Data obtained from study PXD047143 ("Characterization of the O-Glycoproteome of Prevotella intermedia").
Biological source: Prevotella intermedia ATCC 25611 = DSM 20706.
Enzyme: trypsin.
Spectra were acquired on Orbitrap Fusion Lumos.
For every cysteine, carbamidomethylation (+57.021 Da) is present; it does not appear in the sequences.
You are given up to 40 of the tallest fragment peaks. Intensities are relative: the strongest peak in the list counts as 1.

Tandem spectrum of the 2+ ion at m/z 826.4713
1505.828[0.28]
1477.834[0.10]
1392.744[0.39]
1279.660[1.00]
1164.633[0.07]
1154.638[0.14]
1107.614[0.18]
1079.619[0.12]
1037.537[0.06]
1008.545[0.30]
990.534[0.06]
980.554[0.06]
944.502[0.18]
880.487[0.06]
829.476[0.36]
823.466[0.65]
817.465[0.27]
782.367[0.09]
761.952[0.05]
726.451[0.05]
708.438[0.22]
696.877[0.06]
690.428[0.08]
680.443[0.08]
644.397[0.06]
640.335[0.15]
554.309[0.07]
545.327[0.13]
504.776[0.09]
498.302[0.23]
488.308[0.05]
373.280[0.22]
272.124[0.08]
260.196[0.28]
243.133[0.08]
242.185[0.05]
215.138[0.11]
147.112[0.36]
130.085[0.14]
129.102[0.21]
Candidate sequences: {"EIVRPIN[+0.9840]GQVGDLLK": "firm"}
PTMs: deamidation on N7; Molecular formula: C73H126N20O23; Monoisotopic mass: 1650.9305 Da; Precursor mass error: -1.5 ppm; Share of listed intensity explained: 97%; Backbone bonds with an ion: 12 of 14; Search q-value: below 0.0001; Precursor neutral mass: 1650.928 Da
Assignments:
ion	m/z
b12	1279.660
b7	823.466
b13	1392.744
y8	829.476
y1	147.112
b9	1008.545
y2	260.196
b14	1505.828
p-H2O²⁺	817.465
b4	498.302
y3	373.280
b6	708.438
y1-H2O	129.102
y9	944.502
b10	1107.614
b12²⁺	640.335
y11	1154.638
y1-NH3	130.085
y5	545.327
a10	1079.619
a2	215.138
a14	1477.834
b9²⁺	504.776
a6	680.443
b6-H2O	690.428
internal-VGD	272.124
b2	243.133
b11	1164.633
b10²⁺	554.309
b13²⁺	696.877
b9-H2O	990.534
y6	644.397
b8	880.487
a9	980.554
y14²⁺	761.952
y2-H2O	242.185
y4	488.308